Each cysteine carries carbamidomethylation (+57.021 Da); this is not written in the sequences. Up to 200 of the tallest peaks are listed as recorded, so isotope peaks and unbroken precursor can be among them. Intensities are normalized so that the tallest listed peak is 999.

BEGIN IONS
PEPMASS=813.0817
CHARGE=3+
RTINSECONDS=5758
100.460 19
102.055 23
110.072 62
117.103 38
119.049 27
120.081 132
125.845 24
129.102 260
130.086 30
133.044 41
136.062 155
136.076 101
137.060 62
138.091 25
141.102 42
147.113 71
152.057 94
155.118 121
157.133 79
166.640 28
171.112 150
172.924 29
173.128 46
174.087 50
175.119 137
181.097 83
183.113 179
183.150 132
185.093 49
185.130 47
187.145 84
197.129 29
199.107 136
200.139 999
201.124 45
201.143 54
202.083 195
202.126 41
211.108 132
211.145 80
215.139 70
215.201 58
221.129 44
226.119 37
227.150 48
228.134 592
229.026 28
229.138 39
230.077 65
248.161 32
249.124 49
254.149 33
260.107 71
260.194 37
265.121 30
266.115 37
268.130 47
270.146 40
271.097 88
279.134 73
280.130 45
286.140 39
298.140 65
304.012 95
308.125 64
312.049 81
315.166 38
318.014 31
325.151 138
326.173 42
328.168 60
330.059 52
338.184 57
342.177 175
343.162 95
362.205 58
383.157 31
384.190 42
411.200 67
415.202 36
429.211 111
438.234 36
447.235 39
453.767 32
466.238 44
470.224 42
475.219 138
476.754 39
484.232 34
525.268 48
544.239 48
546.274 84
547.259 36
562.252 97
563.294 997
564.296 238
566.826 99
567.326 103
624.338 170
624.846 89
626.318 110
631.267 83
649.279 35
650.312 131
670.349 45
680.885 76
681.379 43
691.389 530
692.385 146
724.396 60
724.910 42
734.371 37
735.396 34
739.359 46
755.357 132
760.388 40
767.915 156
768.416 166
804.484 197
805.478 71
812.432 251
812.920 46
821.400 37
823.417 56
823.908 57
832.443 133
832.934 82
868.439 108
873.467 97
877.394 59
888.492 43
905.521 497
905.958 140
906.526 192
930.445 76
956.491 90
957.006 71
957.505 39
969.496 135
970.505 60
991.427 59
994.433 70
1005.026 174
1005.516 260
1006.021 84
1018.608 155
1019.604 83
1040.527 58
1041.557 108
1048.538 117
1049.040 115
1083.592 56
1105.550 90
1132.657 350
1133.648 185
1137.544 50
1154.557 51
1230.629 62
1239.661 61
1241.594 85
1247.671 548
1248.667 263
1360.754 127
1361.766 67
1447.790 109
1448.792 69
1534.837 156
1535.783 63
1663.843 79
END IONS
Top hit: NLNSPTFESSLN[+0.9840]NITIKPQYR
Confidence: 95%
Mods: deamidation on N12; Explained intensity: 64%; Backbone bonds with an ion: 19 of 20; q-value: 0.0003; Observed mass: 2436.223 Da
What each peak is:
175.119,y(1)
338.184,y(2)
466.238,y(3)
563.294,y(4)
691.389,y(5)
804.484,y(6)
905.521,y(7)
1018.608,y(8)
1132.657,y(9)
566.826,y(9)++
1247.671,y(10)
624.338,y(10)++
1360.754,y(11)
680.885,y(11)++
1447.790,y(12)
724.396,y(12)++
1534.837,y(13)
767.915,y(13)++
1663.843,y(14)
832.443,y(14)++
905.958,y(15)++
956.491,y(16)++
1005.026,y(17)++
1048.538,y(18)++
1105.550,y(19)++
228.134,b(2)
342.177,b(3)
429.211,b(4)
546.274,y(4)-NH3
888.492,y(7)-NH3
1230.629,y(10)-NH3
823.417,y(14)-H2O++
823.908,y(14)-NH3++
211.108,b(2)-NH3
325.151,b(3)-NH3
411.200,b(4)-H2O
200.139,a(2)
171.112,internal-PT-CO
173.128,internal-SL-CO
174.087,internal-NS-CO
181.097,internal-PT-H2O
183.113,internal-SL-H2O
185.093,internal-SP
187.145,internal-IT-CO
197.129,internal-IT-H2O
199.107,internal-PT
201.124,internal-SL
202.083,internal-NS
215.139,internal-IT
221.129,internal-TF-CO
226.119,internal-PQ
230.077,internal-N[+0.9840]N
249.124,internal-TF
268.130,internal-SPT-H2O
286.140,internal-SPT
315.166,internal-LNS
343.162,internal-LN[+0.9840]N
475.219,internal-PTFE
562.252,internal-PTFES
649.279,internal-PTFESS
102.055,E immonium
120.081,F immonium
136.076,Y immonium
201.143,a(2) 13C
229.138,b(2) 13C
564.296,y(4) 13C
567.326,y(9)++ 13C
624.846,y(10)++ 13C
768.416,y(13)++ 13C
906.526,y(7) 13C
1019.604,y(8) 13C
1049.040,y(18)++ 13C
1248.667,y(10) 13C
1361.766,y(11) 13C
1448.792,y(12) 13C

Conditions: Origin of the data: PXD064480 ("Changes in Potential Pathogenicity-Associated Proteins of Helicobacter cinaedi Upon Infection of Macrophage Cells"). Source species: Helicobacter cinaedi CCUG 18818 = ATCC BAA-847. Conditions of this sample: strain: ATCC BAA-847. The proteins underwent trypsin digestion. Which instrument? Q Exactive HF.